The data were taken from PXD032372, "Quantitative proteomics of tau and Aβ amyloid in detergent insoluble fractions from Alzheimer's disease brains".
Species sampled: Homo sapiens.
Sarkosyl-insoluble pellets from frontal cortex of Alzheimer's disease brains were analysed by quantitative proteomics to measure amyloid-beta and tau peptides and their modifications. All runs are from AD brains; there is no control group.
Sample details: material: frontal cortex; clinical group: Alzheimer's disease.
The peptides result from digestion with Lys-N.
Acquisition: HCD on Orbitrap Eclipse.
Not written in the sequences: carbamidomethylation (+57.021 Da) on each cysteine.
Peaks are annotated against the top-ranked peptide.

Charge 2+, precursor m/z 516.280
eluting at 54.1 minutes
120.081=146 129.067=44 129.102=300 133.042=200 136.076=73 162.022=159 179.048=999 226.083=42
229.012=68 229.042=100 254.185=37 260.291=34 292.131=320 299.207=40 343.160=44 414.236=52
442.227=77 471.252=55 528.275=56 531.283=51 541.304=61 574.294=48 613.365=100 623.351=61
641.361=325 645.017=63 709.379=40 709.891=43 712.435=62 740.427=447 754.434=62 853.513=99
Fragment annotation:
  133.042 imm C(cam)
  179.048 y1
  292.131 y2
  299.207 b3
  343.160 AVGD internal
  471.252 b5
  528.275 b6
  613.365 a7
  623.351 b7-H2O
  641.361 b7
  712.435 a8
  740.427 b8
  853.513 b9
Best candidate: KAVGDGIVLC - confident, 99%
Modified residues: only the fixed ones
Molecular formula: C44H78N12O14S
Matched intensity: 65%
From protein: Plastin-3 (PLS3, P13797)
Location: 158-167
Species: Homo sapiens
Measured neutral mass: 1030.545 Da
Order not shown by the fragments: K1-V3, G4-D5